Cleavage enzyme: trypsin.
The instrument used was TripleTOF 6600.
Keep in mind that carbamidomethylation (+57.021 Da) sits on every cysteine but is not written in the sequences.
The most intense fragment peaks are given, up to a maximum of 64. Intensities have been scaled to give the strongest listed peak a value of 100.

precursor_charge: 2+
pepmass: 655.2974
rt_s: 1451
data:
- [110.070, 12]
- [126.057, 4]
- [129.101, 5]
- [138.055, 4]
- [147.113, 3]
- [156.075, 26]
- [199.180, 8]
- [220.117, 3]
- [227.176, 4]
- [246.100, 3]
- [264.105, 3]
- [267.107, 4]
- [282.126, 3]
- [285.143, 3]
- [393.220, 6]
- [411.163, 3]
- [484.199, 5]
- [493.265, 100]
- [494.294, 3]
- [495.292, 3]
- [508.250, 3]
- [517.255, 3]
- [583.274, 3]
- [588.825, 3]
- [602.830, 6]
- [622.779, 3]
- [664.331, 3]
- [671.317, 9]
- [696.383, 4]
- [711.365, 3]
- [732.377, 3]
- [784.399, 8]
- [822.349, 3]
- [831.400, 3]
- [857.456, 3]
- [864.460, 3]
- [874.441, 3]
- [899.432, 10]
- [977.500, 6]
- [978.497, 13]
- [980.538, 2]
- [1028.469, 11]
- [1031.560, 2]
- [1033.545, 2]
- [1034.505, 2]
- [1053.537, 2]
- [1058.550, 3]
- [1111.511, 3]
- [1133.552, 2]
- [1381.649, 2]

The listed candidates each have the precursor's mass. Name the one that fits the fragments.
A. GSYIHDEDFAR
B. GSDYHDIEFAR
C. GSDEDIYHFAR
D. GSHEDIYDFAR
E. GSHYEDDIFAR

GSHEDIYDFAR, option D. In terms of matched b and y ions, the counts are 3 for A, 2 for B, 2 for C, 8 for D and 3 for E.

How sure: probable, 90%
Peak annotations: Imm-H = 110.070; b3-H2O+ = 264.105; y3+ = 393.220; b4+ = 411.163; y4+ = 508.250; y9++ = 583.274; y5+ = 671.317; y6+ = 784.399; y7+ = 899.432; y8+ = 1028.469